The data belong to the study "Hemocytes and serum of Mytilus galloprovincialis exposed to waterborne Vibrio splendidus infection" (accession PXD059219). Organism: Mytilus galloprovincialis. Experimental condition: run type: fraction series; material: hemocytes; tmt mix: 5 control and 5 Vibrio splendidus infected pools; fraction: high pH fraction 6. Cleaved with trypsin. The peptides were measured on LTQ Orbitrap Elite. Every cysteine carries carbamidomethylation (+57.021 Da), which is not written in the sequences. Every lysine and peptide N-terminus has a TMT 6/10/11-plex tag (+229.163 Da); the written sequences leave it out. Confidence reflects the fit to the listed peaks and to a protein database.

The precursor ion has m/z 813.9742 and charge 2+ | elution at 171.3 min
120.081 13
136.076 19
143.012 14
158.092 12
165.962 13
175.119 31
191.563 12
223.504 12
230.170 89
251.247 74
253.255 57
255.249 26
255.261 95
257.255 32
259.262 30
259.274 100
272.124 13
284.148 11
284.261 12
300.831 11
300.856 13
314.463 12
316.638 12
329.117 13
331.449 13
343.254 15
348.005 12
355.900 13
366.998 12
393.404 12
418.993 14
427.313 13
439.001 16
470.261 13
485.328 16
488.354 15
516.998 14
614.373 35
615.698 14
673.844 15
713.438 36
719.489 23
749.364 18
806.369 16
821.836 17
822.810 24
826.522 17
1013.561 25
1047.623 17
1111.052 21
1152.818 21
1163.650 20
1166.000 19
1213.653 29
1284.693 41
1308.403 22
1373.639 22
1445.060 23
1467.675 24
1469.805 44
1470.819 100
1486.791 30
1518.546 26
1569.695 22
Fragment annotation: 158.09 (y1-NH3+) | 175.12 (y1+) | 230.17 (intact tag) | 343.25 (b1+) | 485.33 (b3+) | 614.37 (b4+) | 713.44 (b5+) | 826.52 (b6+) | 1213.65 (y12+) | 1284.69 (y13+)
Ranked matches:
#1 LAAEVLELAGNAAR - near certain
Chemical formula: C68[13C]4H124N19[15N]O22
Calculated mass: 1625.9304 Da
Precursor mass error: +2.1 ppm
Share of listed intensity explained: 20%
Backbone bonds with an ion: 7 of 13
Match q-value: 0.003
Neutral mass: 1625.934 Da
Stretches of unproven order: E7-A13